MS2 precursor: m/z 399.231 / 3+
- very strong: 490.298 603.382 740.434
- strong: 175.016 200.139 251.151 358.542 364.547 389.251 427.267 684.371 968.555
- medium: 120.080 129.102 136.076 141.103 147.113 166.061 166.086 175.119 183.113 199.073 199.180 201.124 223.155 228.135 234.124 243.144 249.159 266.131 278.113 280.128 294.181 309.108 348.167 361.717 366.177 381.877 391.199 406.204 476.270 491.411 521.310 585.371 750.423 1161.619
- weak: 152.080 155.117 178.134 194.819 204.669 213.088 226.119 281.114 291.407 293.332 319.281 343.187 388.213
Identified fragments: 175.119 y1 +R; 389.251 y3 +TL; 490.298 y4 +T; 603.382 y5 +L; 427.267 y7^2 +IH; 968.555 y8 +D; 228.135 b2 +NL; 585.371 y5-H2O; 361.717 y6-H2O^2; 476.270 y8-NH3^2; 200.139 a2; 223.155 internal IH-CO; 251.151 internal IH; 366.177 internal DIH
Plausible peptides:
- NLDIHLTTLR (confidence 99%)
Modifications: none | Calculated mass: 1194.6721 Da | Matched intensity: 42% | Bond coverage: 6 of 9 | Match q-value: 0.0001 | From protein: AAA family ATPase, putative (PF3D7_0707400, C0H4M1) | Organism: Plasmodium falciparum | Measured neutral mass: 1194.671 Da

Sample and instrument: Sample species: Plasmodium falciparum 3D7. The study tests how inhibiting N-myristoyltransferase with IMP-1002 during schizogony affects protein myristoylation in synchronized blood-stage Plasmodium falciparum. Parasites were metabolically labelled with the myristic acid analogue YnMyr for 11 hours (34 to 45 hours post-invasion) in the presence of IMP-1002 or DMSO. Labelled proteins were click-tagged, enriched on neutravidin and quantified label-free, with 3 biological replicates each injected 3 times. Sample conditions: strain: 3D7; material: schizont-stage parasites (saponin-lysed infected erythrocytes); treatment: vehicle (DMSO); time: 11 hours labelling, 34 to 45 hours post-invasion; medium: RPMI 1640 with Albumax II; extract: YnMyr-labelled proteins, neutravidin enriched. Digestion protease: trypsin. Acquisition instrument: Q Exactive.